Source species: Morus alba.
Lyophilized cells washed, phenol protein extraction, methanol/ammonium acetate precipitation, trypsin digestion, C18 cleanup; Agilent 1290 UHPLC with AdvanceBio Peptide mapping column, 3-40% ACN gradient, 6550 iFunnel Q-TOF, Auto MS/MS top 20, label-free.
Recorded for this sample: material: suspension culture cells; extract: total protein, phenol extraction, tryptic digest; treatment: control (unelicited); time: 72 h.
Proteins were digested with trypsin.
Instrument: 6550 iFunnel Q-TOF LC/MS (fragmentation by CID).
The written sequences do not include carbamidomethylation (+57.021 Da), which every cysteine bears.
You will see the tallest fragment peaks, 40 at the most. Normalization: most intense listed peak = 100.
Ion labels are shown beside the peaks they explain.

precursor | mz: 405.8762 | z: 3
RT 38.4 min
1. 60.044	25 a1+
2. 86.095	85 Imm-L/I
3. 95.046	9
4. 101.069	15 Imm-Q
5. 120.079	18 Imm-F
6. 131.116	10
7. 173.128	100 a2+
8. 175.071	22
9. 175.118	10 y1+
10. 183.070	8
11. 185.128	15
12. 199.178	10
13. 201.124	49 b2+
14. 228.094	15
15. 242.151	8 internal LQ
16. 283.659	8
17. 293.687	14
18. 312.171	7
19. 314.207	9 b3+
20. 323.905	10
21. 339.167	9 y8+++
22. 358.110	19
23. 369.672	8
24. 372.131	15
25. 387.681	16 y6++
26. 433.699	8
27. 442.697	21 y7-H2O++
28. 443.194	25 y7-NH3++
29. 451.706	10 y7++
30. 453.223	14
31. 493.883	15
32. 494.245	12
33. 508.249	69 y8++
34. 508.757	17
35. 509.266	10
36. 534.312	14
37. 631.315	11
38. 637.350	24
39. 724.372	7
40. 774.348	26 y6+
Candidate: SLLQEGEFHR (prob. 0.90)
Chemical formula: C53H82N16O17
Calculated monoisotopic mass: 1214.6044 Da
Precursor error: +2.0 ppm
Matched intensity: 62%
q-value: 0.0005
Precursor neutral mass: 1214.607 Da
Order not shown by the fragments: S1-L2, E5-H9